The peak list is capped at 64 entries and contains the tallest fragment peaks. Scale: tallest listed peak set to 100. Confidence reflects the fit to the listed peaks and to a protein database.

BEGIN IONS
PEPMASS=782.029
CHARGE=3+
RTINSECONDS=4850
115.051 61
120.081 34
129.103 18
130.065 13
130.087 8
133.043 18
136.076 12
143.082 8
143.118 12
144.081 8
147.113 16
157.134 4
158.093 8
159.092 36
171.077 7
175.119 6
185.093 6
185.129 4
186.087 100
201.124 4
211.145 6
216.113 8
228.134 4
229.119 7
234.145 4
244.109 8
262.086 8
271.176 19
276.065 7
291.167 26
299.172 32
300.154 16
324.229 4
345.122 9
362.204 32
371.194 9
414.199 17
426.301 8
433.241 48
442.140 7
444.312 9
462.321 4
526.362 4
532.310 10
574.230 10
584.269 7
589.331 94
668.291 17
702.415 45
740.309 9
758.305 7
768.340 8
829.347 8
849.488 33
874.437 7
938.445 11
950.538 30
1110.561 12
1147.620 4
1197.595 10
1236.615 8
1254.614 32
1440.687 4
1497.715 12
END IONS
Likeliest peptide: (+43.01)-AALDC(+57.02)TTAGWGSC(+57.02)TFIGVAAGSK [firm]
Chemical formula: C99H154N28O34S2
Source protein: All-trans-retinol dehydrogenase [NAD(+)] ADH4 (ADH4, P08319)
Location: 283-305
Protein's organism: Homo sapiens
Measured neutral mass: 2343.065 Da
Stretches of unproven order: T6-A8
Assignments: b1 115.051; imm. F 120.081; y1-H2O 129.103; y1-NH3 130.087; imm. C(cam) 133.043; int. AA 143.082; y1 147.113; int. AL-CO 157.134; a2 158.093; imm. W 159.092; int. AL 185.129; b2 186.087; int. LD-CO 201.124; int. GW-CO 216.113; int. GVA 228.134; int. LD 229.119; y2 234.145; int. GW 244.109; int. C(+57.02)T 262.086; a3 271.176; int. DC(+57.02) 276.065; y3 291.167; b3 299.172; int. ALD 300.154; y4 362.204; b4 414.199; y5 433.241; y6 532.310; b5 574.230; y7 589.331; y8 702.415; b8-H2O 829.347; y9 849.488; y10 950.538; y11 1110.561; y12 1197.595; y13-H2O 1236.615; y13 1254.614; y14 1440.687; y15 1497.715

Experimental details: This sample is of Homo sapiens origin. The sample: material: liver tissue; method: LC-MS/MS, Q Exactive HF. The peptides come from proteins digested with trypsin. The technique used to fragment the peptides was HCD.